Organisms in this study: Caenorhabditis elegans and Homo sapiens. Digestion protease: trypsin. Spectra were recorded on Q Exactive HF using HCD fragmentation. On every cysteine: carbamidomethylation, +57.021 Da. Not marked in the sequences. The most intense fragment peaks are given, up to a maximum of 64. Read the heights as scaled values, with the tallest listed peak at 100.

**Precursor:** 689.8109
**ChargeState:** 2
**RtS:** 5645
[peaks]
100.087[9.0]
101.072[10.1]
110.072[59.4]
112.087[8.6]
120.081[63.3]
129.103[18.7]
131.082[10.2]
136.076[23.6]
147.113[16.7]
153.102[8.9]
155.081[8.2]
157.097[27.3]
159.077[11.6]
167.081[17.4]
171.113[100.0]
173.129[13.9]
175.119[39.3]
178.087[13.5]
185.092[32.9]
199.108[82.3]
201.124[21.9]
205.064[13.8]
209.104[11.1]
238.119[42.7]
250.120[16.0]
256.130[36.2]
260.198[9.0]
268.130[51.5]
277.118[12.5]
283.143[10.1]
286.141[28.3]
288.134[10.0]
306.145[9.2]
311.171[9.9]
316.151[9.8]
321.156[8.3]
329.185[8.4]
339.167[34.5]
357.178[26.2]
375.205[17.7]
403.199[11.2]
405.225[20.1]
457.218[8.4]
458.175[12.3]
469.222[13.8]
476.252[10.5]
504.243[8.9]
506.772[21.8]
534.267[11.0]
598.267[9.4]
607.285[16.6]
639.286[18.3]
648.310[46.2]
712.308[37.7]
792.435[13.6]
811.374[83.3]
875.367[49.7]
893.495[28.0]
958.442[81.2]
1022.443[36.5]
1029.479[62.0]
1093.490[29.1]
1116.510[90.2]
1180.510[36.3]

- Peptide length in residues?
  Number of residues: 11.

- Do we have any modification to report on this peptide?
  Yes, report oxidation on M10.

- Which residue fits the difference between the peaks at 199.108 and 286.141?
  Observed difference: 87.033. Matching residue: serine (S). Residue mass: 87.032.

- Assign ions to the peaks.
  175.119 is y1, 469.222 is y3, 598.267 is y4, 712.308 is y5, 875.367 is y6, 1022.443 is y7, 1093.490 is y8, 1180.510 is y9, 639.286 is y10^2, 199.108 is b2, 286.141 is b3, 357.178 is b4, 504.243 is b5, 405.225 is y3-64, 534.267 is y4-64, 648.310 is y5-64, 811.374 is y6-64, 958.442 is y7-64, 1029.479 is y8-64, 1116.510 is y9-64, 607.285 is y10-64^2, 268.130 is b3-18, 339.167 is b4-18, 171.113 is a2, 329.185 is a4, 476.252 is a5, 131.082 is SA-28 internal, 157.097 is PS-28 internal, 159.077 is SA internal, 167.081 is PS-18 internal, 185.092 is PS internal, 238.119 is PSA-18 internal, 256.130 is PSA internal, 277.118 is EF internal, 288.134 is SAF-18 internal, 306.145 is SAF internal, 403.199 is PSAF internal, 112.087 is immonium R-17, 120.081 is immonium F, 136.076 is immonium Y

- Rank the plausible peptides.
  TPSAFYNEFM(ox)R
Probability: 0.99
Runners-up: none close

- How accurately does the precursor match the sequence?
  Calculated m/z 689.8084 implies an error of +3.6 ppm.

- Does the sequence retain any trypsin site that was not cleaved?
  None.

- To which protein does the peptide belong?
  Putative ATP synthase subunit f, mitochondrial (R53.4, Q22021, Caenorhabditis elegans), residues 92 to 102.

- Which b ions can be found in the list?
  b2, b3, b4 and b5.